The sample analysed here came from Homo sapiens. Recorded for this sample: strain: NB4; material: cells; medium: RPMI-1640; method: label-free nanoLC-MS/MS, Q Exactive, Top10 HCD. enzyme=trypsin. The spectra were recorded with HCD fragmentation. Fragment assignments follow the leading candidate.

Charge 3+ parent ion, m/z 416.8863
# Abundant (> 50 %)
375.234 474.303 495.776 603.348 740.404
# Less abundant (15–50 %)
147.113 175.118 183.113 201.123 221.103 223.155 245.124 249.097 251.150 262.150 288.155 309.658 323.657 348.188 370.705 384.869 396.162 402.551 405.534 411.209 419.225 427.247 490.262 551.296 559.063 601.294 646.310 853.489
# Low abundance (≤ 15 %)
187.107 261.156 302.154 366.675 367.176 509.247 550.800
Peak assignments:
175.118 y1 +R
262.150 y2 +S
375.234 y3 +L
474.303 y4 +V
603.348 y5 +E
740.404 y6 +H
370.705 y6++
853.489 y7 +L
427.247 y7++
495.776 y8++ +H
396.162 b3 +(+43.01)-SQH
509.247 b4 +L
646.310 b5 +H
323.657 b5++
245.124 y2-NH3
550.800 y9-H2O++
551.296 y9-NH3++
411.209 prec-NH3+++
183.113 LS-H2O internal
201.123 LS internal
223.155 HL-CO internal
251.150 HL internal
Top candidate: (+43.01)-SQHLHEVLSR
How sure: 0.99
Mods: carbamylation on the N-terminus | Formula: C52H85N19O17 | Calculated mass: 1247.6371 Da | Precursor error: -0.0 ppm | Matched intensity: 73% | Protein's organism: Homo sapiens | Residues the ladder does not order: S1-Q2